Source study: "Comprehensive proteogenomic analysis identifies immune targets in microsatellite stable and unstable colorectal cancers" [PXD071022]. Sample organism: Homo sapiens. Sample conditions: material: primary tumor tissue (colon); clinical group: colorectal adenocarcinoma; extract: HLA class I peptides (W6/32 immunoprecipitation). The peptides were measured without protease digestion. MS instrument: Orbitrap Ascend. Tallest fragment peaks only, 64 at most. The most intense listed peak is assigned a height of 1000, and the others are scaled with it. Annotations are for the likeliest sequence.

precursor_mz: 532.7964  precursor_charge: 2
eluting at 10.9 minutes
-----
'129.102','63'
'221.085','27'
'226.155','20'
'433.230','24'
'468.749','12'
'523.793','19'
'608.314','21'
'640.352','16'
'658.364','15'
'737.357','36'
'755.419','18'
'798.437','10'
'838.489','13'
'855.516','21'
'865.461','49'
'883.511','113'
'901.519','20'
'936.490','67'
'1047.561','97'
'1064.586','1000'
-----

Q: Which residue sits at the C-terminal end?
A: That is tyrosine (Y).

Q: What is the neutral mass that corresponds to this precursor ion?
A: (m/z − 1.00728) × 2 = 1063.578 Da.

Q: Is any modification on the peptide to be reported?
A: No modifications to list.

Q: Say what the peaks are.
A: y(5) at 608.314; y(6) +E at 737.357; y(7)^2 +K at 433.230; y(8) +A at 936.490; y(8)^2 at 468.749; b(8) at 883.511; a(8) at 855.516; parent-H2O^2 at 523.793; parent at 1064.586

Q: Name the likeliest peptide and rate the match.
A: KAKEGRNVY
Probability: 99%
Other possibilities: none found

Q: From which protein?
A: Serine/arginine-rich splicing factor 10 (SRSF10, O75494), residues 97 to 105.